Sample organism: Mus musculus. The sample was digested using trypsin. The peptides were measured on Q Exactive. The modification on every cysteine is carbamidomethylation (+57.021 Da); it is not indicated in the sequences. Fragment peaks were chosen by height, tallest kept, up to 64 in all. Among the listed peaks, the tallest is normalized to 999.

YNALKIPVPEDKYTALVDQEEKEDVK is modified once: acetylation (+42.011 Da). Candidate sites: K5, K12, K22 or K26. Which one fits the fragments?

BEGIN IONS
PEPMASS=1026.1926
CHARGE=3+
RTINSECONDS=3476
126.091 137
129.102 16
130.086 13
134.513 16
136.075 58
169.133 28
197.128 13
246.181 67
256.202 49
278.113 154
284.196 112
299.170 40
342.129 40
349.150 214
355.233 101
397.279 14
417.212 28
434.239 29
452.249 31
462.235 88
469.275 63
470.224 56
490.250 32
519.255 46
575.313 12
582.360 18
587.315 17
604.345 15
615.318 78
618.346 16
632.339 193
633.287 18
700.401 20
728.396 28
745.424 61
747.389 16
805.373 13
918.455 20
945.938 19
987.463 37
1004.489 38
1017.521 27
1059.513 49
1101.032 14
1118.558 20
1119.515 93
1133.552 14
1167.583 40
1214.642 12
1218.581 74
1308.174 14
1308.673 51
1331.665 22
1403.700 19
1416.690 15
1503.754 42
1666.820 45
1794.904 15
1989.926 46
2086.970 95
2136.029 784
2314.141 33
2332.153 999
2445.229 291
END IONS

YNALK[Acetyl]IPVPEDKYTALVDQEEKEDVK, with K5 as the site. Ion evidence (y18+ at 2136.029, y20+ at 2332.153 and y21+ at 2445.229) fits K5, not K12. The site that agrees with y18+ at 2136.029, y20+ at 2332.153 and y21+ at 2445.229 is K5 and not K22. The ion evidence from y18+ at 2136.029, y20+ at 2332.153 and y21+ at 2445.229 matches a modified K5 and not a modification on K26.

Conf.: high
Peak assignments: 246.18 [y2+] | 490.25 [y4+] | 618.35 [y5+] | 747.39 [y6+] | 1004.49 [y8+] | 1119.52 [y9+] | 1218.58 [y10+] | 1331.67 [y11+] | 1503.75 [y13+] | 1666.82 [y14+] | 1794.90 [y15+] | 2136.03 [y18+] | 2332.15 [y20+] | 2445.23 [y21+] | 1308.17 [y22++] | 278.11 [b2+] | 349.15 [b3+] | 462.24 [b4+] | 632.34 [b5+] | 745.42 [b6+] | 129.10 [y1-H2O+] | 130.09 [y1-NH3+] | 987.46 [y8-NH3+] | 1059.51 [y18-H2O++] | 2314.14 [y20-H2O+] | 615.32 [b5-NH3+] | 728.40 [b6-NH3+] | 575.31 [b10-H2O++] | 434.24 [a4+] | 604.35 [a5+] | 169.13 [internal-PV-CO] | 197.13 [internal-PV] | 256.20 [internal-LK[Acetyl]-CO] | 284.20 [internal-LK[Acetyl]] | 299.17 [internal-NAL] | 342.13 [internal-PED] | 355.23 [internal-ALK[Acetyl]] | 397.28 [internal-LK[Acetyl]I] | 469.28 [internal-NALK[Acetyl]] | 470.22 [internal-PEDK] | 633.29 [internal-PEDKY] | 126.09 [immonium K(ac)-NH3] | 136.08 [immonium Y]